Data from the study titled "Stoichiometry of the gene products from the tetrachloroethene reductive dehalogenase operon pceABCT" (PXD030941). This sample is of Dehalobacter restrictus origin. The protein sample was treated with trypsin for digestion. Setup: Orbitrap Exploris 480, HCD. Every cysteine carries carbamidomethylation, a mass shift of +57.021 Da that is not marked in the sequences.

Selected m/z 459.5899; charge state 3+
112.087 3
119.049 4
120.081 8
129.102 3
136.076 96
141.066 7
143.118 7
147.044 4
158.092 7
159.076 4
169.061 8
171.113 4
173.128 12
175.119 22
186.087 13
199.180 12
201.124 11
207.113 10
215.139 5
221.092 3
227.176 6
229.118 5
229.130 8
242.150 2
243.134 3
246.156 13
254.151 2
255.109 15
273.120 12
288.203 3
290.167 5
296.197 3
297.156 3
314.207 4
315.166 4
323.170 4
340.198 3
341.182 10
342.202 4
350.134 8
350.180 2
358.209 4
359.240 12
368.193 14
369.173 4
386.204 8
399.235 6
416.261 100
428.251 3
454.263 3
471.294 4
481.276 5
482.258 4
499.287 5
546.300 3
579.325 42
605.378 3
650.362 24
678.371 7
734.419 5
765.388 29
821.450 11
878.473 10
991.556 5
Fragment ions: 175.119: y1 +R; 246.156: y2 +A; 359.240: y3 +L; 416.261: y4 +G; 579.325: y5 +Y; 290.167: y5^2+; 650.362: y6 +A; 765.388: y7 +D; 878.473: y8 +L; 991.556: y9 +L; 186.087: b2 +AN; 273.120: b3 +S; 386.204: b4 +I; 499.287: b5 +L; 229.130: y2-17; 399.235: y4-17; 169.061: b2-17; 255.109: b3-18; 368.193: b4-18; 369.173: b4-17; 481.276: b5-18; 482.258: b5-17; 158.092: a2; 358.209: a4; 471.294: a5; 143.118: internal-GL-28; 171.113: internal-GL; 173.128: internal-SI-28; 199.180: internal-IL-28; 201.124: internal-SI; 221.092: internal-YG; 227.176: internal-IL; 229.118: internal-LD; 242.150: internal-GLA; 296.197: internal-SIL-18; 297.156: internal-NSI-18; 314.207: internal-SIL; 315.166: internal-NSI; 342.202: internal-LLD; 350.134: internal-DAY; 428.251: internal-NSIL; 112.087: Imm-R-17; 136.076: Imm-Y
Sequence: ANSILLDAYGLAR
Reliability: almost certain
Not ruled out: none in contention
Formula: C61H101N17O19
Calculated monoisotopic mass: 1375.7460 Da
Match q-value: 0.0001
Taxon: Dehalobacter restrictus